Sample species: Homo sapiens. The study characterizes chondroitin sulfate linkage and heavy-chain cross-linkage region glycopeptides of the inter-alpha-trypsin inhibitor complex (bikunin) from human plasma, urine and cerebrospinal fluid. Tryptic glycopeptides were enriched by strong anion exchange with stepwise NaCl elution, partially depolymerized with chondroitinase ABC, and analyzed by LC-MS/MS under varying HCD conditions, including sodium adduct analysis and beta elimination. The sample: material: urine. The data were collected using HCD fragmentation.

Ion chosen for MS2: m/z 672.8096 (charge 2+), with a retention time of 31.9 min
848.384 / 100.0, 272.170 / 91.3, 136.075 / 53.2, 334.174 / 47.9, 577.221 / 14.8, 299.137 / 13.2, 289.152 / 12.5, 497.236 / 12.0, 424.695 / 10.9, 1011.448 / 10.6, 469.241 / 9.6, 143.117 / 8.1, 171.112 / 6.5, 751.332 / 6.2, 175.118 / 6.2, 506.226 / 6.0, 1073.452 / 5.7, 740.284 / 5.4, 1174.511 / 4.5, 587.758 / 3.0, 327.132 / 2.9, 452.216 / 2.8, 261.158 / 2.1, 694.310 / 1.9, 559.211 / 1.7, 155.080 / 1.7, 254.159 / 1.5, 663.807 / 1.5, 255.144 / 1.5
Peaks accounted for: y(8) 848.384 | y(2) 272.170 | imm. Y 136.075 | b(3) 334.174 | int. PGGSYD 577.221 | int. YY-28 299.137 | b(4) 497.236 | y(8)^2 424.695 | y(9) 1011.448 | a(4) 469.241 | a(2) 143.117 | b(2) 171.112 | y(7) 751.332 | y(1) 175.118 | y(9)^2 506.226 | b(10) 1073.452 | y(10) 1174.511 | y(10)^2 587.758 | int. YY 327.132 | y(6) 694.310 | int. PG 155.080 | y(2)-18 254.159 | precursor-18^2 663.807 | y(2)-17 255.144
What it could be:
- GIYYPGGSYDPR [99%]
Modifications: none
Theoretical neutral mass: 1343.6146 Da
Mass error: -7.4 ppm
From protein: Fibrinogen alpha chain (FGA, P02671)
Protein positions: 819-830
Taxon: Homo sapiens
Measured neutral mass: 1343.605 Da
Stretches of unproven order: G1-I2, G7-D10